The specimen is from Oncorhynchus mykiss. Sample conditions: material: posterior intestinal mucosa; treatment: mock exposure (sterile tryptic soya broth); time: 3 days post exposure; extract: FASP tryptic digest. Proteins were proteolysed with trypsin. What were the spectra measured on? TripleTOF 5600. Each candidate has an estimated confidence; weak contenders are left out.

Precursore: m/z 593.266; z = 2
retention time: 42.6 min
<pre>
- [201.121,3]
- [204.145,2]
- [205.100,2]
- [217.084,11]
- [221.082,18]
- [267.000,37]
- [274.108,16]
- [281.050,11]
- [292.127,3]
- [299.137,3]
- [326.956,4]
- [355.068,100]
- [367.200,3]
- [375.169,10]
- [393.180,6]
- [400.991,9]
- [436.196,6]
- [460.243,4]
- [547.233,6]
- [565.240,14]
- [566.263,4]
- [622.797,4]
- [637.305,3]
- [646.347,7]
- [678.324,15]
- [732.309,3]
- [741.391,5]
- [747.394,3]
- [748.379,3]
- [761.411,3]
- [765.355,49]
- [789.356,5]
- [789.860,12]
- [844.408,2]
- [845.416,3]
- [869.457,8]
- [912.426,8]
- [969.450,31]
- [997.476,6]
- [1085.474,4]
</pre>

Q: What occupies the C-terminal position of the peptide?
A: R (arginine).

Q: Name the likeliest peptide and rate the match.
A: TDGFSLETC(cam)R
Certainty: 99%

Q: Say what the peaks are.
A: y3+ at 436.20, y4+ at 565.24, y5+ at 678.32, y6+ at 765.36, y7+ at 912.43, y8+ at 969.45, b2+ at 217.08, b3+ at 274.11, y4-H2O+ at 547.23, b7-H2O+ at 732.31, int(GFS) at 292.13